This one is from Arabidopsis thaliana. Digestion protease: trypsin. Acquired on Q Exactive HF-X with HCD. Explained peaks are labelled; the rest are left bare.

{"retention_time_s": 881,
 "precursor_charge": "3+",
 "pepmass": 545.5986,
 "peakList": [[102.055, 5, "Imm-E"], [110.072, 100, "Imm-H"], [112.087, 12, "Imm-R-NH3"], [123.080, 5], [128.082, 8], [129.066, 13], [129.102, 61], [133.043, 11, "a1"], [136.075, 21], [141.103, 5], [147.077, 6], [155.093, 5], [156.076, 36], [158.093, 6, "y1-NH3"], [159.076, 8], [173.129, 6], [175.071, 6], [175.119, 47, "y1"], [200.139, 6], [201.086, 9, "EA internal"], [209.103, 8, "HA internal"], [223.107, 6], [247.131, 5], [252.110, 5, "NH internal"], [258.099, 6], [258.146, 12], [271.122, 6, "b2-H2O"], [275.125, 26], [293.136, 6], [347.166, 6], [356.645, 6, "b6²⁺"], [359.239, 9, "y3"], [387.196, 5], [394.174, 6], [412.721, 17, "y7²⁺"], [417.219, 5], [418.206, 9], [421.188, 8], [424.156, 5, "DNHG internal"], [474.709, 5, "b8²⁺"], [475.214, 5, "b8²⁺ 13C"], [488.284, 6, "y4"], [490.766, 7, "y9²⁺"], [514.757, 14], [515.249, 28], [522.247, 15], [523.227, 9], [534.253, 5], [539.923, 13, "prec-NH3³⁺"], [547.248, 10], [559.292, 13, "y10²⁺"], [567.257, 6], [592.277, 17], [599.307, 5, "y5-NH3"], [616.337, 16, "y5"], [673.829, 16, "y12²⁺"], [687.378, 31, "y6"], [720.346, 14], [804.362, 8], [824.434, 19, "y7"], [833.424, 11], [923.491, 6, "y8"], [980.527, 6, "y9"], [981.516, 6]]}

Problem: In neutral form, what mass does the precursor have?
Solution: With 1.00728 as the proton mass, (m/z − 1.00728) × 3 = 1633.774 Da.

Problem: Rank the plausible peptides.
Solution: C[Carbamidomethyl]KDNHGVHAQEALR (firm)